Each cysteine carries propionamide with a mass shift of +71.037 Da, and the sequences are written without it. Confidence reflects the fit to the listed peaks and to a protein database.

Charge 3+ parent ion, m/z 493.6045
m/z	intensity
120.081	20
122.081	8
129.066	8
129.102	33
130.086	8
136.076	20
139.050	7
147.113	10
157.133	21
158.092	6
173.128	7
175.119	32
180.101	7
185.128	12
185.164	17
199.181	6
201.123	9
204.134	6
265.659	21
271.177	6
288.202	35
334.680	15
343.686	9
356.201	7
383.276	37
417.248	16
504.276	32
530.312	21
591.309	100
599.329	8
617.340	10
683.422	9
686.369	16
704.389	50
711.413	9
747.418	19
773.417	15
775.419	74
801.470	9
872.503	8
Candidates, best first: {"RIIM[Oxidation]SSALSSELR": "confident"}
Precursor mass error: -0.4 ppm | Protein: KOW domain-containing protein (PANT1444_LOCUS5084, A0A7S0HHD8) | Position in protein: 47-59 | Neutral mass: 1477.792 Da | Stretches of unproven order: R1-I3, S6-A7
Assigned peaks:
- 591.309: y(5)
- 775.419: b(7)
- 383.276: b(3)
- 288.202: y(2)
- 175.119: y(1)
- 504.276: y(4)
- 530.312: b(4)
- 157.133: AL-CO internal
- 265.659: b(4) 2+
- 747.418: a(7)
- 686.369: b(6)-H2O
- 417.248: y(3)
- 185.128: AL internal
- 617.340: b(5)
- 711.413: b(7)-CH4SO
- 201.123: LS internal
- 343.686: b(6)-H2O 2+
- 599.329: b(5)-H2O
- 173.128: LS-CO internal
- 271.177: y(2)-NH3
- 158.092: y(1)-NH3

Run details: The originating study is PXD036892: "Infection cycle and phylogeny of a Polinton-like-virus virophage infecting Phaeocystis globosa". The peptides result from digestion with trypsin. Fragmented by HCD.